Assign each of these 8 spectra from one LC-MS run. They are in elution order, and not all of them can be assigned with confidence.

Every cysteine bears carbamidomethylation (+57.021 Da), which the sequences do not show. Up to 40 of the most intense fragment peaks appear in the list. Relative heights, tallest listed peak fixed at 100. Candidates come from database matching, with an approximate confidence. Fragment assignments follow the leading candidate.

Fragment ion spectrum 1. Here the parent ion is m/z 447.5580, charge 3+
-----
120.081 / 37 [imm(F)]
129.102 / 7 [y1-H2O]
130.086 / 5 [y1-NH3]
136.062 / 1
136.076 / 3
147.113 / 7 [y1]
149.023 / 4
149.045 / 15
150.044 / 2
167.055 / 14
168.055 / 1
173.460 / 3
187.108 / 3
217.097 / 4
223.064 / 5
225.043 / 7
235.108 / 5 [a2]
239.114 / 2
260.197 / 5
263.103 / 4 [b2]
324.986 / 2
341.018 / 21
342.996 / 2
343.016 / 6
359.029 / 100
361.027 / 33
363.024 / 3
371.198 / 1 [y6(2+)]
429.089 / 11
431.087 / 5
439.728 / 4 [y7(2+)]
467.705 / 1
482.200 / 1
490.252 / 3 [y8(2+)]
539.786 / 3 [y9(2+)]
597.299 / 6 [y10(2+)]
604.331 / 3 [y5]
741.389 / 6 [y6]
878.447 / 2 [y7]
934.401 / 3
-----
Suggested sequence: FDVTHHSQE[Methyl]VK
Confidence: weak, 50%
Observed mass: 1339.652 Da

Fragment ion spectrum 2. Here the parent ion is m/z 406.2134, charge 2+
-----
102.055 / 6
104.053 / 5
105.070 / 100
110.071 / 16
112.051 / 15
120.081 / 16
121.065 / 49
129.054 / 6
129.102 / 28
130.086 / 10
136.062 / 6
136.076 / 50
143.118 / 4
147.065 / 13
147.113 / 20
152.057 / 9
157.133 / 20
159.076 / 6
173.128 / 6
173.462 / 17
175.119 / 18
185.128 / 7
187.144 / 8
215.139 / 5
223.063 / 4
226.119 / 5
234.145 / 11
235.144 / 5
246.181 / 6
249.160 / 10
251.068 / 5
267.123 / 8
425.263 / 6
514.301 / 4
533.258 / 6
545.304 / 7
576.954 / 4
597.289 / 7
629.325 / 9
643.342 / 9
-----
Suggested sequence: unassigned
Observed mass: 810.412 Da

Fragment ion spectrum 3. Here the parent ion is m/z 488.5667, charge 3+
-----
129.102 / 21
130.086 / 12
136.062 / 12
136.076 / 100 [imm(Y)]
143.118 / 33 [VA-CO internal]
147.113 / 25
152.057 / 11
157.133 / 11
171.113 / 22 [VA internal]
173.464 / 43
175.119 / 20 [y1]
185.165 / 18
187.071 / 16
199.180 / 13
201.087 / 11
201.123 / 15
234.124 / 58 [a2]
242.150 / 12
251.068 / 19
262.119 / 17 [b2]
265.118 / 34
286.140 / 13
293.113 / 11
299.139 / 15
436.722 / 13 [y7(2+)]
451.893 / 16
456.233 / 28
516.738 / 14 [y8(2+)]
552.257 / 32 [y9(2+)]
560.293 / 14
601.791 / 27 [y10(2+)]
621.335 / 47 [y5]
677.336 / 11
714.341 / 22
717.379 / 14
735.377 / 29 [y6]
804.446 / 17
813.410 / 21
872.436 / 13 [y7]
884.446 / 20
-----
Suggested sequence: NFVACHNPSYVR
Confidence: very strong, 99%
Modified residues: only the fixed ones
Formula: C64H94N20O18S
Intensity explained: 47%
Bond coverage: 7 of 11
Observed mass: 1462.678 Da

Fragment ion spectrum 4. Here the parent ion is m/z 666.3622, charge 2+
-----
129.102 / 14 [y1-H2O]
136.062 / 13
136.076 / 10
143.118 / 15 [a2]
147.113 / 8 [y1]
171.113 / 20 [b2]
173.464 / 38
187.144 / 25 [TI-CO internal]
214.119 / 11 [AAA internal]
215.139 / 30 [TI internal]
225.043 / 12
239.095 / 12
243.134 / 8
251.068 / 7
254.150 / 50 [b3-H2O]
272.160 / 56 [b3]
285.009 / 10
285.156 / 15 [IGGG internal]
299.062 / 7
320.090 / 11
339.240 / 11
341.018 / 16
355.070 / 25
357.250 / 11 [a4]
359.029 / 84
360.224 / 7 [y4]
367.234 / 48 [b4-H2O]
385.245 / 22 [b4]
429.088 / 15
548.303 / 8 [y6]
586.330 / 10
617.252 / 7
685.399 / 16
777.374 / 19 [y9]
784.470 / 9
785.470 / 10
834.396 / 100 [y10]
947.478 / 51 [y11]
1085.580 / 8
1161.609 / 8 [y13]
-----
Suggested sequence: AVTIIGGGDSTAAAK
Confidence: very strong, 99%
Modified residues: none
Formula: C56H98N16O21
Intensity explained: 61%
Bond coverage: 8 of 14
Observed mass: 1330.710 Da

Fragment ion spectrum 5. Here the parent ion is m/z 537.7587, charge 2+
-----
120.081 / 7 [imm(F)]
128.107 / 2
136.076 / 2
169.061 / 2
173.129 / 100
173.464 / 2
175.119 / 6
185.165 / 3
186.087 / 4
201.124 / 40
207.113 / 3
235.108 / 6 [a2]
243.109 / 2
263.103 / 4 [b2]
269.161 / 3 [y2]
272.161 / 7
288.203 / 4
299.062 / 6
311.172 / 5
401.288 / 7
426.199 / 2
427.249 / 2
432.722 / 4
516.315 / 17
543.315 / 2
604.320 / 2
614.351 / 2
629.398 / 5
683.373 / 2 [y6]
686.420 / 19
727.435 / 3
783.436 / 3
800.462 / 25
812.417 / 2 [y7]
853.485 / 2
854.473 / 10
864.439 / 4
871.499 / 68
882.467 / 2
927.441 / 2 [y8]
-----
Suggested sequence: FDETIEAHI
Confidence: moderate, 75%
Observed mass: 1073.503 Da

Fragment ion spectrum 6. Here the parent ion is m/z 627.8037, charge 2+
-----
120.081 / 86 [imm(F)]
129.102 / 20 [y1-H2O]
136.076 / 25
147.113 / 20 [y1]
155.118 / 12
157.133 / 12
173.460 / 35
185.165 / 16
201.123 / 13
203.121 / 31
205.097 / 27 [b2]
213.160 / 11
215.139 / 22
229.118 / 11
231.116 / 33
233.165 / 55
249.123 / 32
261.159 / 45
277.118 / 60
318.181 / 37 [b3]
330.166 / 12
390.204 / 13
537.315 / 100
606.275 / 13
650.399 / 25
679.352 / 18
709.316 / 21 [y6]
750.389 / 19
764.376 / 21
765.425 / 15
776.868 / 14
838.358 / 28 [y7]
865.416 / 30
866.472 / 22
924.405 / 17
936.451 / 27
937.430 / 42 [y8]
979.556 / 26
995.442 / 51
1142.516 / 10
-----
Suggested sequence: FGIVEFNN[Deamidated]EGK
Confidence: weak, 50%
Alternative assignments: FGIVEFN[Deamidated]NEGK (weak, 45%)
Observed mass: 1253.593 Da

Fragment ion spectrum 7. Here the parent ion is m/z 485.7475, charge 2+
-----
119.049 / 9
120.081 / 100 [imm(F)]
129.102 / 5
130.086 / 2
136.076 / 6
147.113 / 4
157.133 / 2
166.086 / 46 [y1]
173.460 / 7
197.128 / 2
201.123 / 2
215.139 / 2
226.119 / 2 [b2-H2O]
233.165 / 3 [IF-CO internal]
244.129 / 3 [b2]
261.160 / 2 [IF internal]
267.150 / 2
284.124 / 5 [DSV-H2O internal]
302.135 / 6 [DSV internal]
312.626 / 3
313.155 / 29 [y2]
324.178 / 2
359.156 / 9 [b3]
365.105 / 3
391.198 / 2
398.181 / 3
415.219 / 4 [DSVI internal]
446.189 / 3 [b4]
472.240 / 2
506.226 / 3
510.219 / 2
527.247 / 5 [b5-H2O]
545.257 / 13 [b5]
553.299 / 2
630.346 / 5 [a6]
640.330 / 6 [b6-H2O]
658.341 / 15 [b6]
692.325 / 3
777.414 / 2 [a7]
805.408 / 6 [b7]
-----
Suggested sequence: DKDSVIFF
Confidence: very strong, 99%
Modified residues: none
Formula: C46H67N9O14
Intensity explained: 80%
Bond coverage: 6 of 7
Observed mass: 969.480 Da

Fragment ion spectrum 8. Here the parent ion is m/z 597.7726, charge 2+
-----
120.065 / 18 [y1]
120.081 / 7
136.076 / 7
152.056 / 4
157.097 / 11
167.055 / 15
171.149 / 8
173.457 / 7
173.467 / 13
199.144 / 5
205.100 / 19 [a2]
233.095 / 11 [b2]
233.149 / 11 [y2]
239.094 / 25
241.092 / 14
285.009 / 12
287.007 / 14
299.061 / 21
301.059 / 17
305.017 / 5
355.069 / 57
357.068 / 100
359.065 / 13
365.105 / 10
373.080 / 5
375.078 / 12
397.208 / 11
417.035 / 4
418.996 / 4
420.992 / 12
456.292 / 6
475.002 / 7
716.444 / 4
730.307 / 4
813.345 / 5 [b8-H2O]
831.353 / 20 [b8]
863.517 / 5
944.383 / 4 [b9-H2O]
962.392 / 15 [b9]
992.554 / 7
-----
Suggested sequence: TMSDPIADMLT
Confidence: strong, 85%
Modified residues: none
Formula: C49H83N11O19S2
Intensity explained: 18%
Bond coverage: 4 of 10
Observed mass: 1193.531 Da

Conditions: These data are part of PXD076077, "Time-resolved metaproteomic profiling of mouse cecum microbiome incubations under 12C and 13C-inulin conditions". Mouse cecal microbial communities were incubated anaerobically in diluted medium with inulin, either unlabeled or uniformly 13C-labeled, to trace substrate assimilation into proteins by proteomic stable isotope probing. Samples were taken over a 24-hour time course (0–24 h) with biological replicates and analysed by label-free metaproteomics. Proteins were proteolysed with trypsin. Fragment spectra were generated by HCD and measured on Orbitrap Fusion.